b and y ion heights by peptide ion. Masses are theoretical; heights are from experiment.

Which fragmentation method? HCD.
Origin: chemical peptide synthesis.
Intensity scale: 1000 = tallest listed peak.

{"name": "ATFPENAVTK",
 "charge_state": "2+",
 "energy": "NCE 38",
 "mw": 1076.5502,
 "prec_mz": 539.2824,
 "mz": [147.11, 173.09, 248.16, 347.23, 379.71, 418.27, 453.24, 532.31, 661.35, 758.40, 905.47],
 "y": [240, 210, 310, 140, 710, 140, 20, 300, 340, 1000, 110],
 "ann": ["y1", "b2", "y2", "y3", "y7^2+", "y4", "y8^2+", "y5", "y6", "y7", "y8"]}

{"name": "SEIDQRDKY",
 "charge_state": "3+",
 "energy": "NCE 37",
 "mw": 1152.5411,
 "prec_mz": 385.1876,
 "mz": [182.08, 217.08, 310.18, 355.19, 412.70, 425.20, 581.30, 709.36, 824.39],
 "y": [928, 420, 275, 116, 87, 58, 188, 1000, 942],
 "ann": ["y1", "b2", "y2", "y5^2+", "y6^2+", "y3", "y4", "y5", "y6"]}

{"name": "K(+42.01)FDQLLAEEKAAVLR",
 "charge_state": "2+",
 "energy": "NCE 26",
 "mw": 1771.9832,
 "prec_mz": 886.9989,
 "mz": [175.12, 288.20, 318.18, 387.27, 433.21, 458.31, 529.35, 561.27, 657.44, 670.90, 674.35, 728.41, 786.48, 787.43, 801.95, 858.47, 915.53, 986.56, 1099.65, 1116.56, 1212.73, 1340.79, 1455.82, 1485.79],
 "y": [130, 130, 230, 130, 260, 150, 120, 280, 80, 230, 440, 420, 300, 200, 160, 180, 410, 1000, 980, 80, 330, 180, 290, 60],
 "ann": ["y1", "y2", "b2", "y3", "b3", "y4", "y5", "b4", "y6", "y12^2+", "b5", "y13^2+", "y7", "b6", "y14^2+", "b7", "y8", "y9", "y10", "b9", "y11", "y12", "y13", "b13"]}

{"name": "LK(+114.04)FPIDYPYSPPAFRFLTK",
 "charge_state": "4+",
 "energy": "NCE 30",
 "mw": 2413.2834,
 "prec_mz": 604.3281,
 "mz": [147.11, 248.16, 300.68, 356.23, 414.73, 475.26, 490.29, 496.27, 503.30, 529.62, 538.82, 544.79, 582.33, 600.35, 663.86, 712.39, 793.92, 828.46, 851.44, 882.52, 979.57, 991.52, 1076.63, 1163.66, 1326.72],
 "y": [50, 40, 50, 100, 60, 780, 110, 20, 310, 70, 860, 10, 610, 70, 350, 1000, 90, 460, 80, 30, 200, 210, 220, 140, 20],
 "ann": ["y1", "y2", "b4^2+", "b2", "b6^2+", "y12^3+", "y8^2+", "b7^2+", "b3", "y13^3+", "y9^2+", "b8^2+", "y10^2+", "b4", "y11^2+", "y12^2+", "y13^2+", "b6", "y14^2+", "y7", "y8", "b7", "y9", "y10", "y11"]}

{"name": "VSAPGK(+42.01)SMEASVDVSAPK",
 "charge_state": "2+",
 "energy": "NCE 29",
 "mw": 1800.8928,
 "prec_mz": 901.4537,
 "mz": [147.11, 244.17, 315.20, 402.23, 412.22, 501.30, 582.32, 616.33, 695.85, 715.40, 772.88, 802.43, 808.40, 873.47, 929.44, 1002.51, 1133.55, 1220.58, 1301.60, 1390.69, 1447.71, 1544.76],
 "y": [30, 210, 50, 70, 50, 70, 20, 50, 20, 20, 1000, 70, 190, 100, 20, 110, 130, 260, 20, 20, 50, 50],
 "ann": ["y1", "y2", "y3", "y4", "b5", "y5", "b6", "y6", "y13^2+", "y7", "y15^2+", "y8", "y16^2+", "y9", "b9", "y10", "y11", "y12", "b13", "y13", "y14", "y15"]}

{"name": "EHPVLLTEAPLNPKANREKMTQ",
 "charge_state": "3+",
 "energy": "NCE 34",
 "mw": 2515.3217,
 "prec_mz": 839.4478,
 "mz": [147.08, 248.12, 267.11, 364.16, 463.23, 507.26, 576.31, 601.82, 658.84, 689.40, 763.91, 792.40, 799.43, 863.95, 906.45, 914.47, 971.01, 977.48, 990.53, 1027.56, 1077.09, 1105.58, 1125.62, 1185.63, 1202.63, 1316.67, 1429.76, 1526.81, 1597.85, 1726.89, 1827.94],
 "y": [170, 80, 1000, 80, 80, 30, 70, 130, 50, 60, 200, 40, 120, 40, 80, 160, 150, 150, 60, 130, 40, 60, 210, 70, 500, 140, 60, 470, 110, 40, 90],
 "ann": ["y1", "y2", "b2", "b3", "b4", "y4", "b5", "y10^2+", "y11^2+", "b6", "y13^2+", "y6", "y14^2+", "y15^2+", "y7", "y16^2+", "y17^2+", "y8", "b9", "y18^2+", "y19^2+", "y9", "y20^2+", "b21^2+", "y10", "y11", "y12", "y13", "y14", "y15", "y16"]}

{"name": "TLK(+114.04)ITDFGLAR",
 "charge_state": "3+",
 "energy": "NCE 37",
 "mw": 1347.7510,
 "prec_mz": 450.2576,
 "mz": [175.12, 215.14, 246.16, 359.24, 416.26, 457.28, 563.33, 570.36, 678.36, 779.40, 786.44, 892.49],
 "y": [340, 110, 220, 170, 1000, 240, 560, 40, 210, 270, 10, 80],
 "ann": ["y1", "b2", "y2", "y3", "y4", "b3", "y5", "b4", "y6", "y7", "b6", "y8"]}

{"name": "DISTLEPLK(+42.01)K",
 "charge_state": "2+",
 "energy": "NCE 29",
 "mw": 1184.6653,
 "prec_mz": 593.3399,
 "mz": [147.11, 229.12, 316.15, 317.22, 385.24, 417.20, 430.30, 479.28, 527.36, 530.28, 656.40, 659.32, 769.48, 870.53, 957.56],
 "y": [120, 490, 80, 190, 30, 60, 40, 10, 1000, 30, 360, 30, 330, 220, 810],
 "ann": ["y1", "b2", "b3", "y2", "y6^2+", "b4", "y3", "y8^2+", "y4", "b5", "y5", "b6", "y6", "y7", "y8"]}